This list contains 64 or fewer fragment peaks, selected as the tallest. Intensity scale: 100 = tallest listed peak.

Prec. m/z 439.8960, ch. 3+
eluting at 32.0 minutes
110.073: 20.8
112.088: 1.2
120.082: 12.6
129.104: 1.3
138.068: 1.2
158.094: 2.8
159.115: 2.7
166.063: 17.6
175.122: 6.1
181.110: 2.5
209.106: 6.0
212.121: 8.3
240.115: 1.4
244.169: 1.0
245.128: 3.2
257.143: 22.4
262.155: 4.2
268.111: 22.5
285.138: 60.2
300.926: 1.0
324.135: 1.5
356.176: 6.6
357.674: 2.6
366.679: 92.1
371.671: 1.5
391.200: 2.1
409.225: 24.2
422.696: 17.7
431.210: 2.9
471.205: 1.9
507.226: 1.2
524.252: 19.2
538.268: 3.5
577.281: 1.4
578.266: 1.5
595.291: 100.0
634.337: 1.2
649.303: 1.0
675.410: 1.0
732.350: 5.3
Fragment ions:
y1 +R: 175.122
y2 +S: 262.155
y3 +E: 391.200
y4 +F: 538.268
y1-NH3: 158.094
y2-NH3: 245.128
y5-NH3: 649.303
b7-H2O: 634.337
a2: 159.115
immonium H: 110.073
immonium R-NH3: 112.088
immonium F: 120.082
Suggested sequence: SVAHGVTQFESR
Match confidence: more likely than not
Measured neutral mass: 1316.666 Da

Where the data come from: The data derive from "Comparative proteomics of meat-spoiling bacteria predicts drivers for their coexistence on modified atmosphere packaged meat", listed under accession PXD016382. Five meat-spoiling bacteria (Brochothrix thermosphacta and four lactic acid bacteria of the genera Carnobacterium and Leuconostoc) were grown in a meat simulation medium under constant aeration with air, 100% N2, 30% CO2/70% O2 or 30% CO2/70% N2. The study asks how oxygen and carbon dioxide reshape each species' proteome, using label-free quantitative proteomics of exponential-phase cells from triplicate cultures. Recorded for this sample: material: bacterial cells; medium: meat simulation medium; time: exponential growth phase. Cleavage enzyme: trypsin. Spectra were acquired by HCD fragmentation; the instrument was Q Exactive HF-X.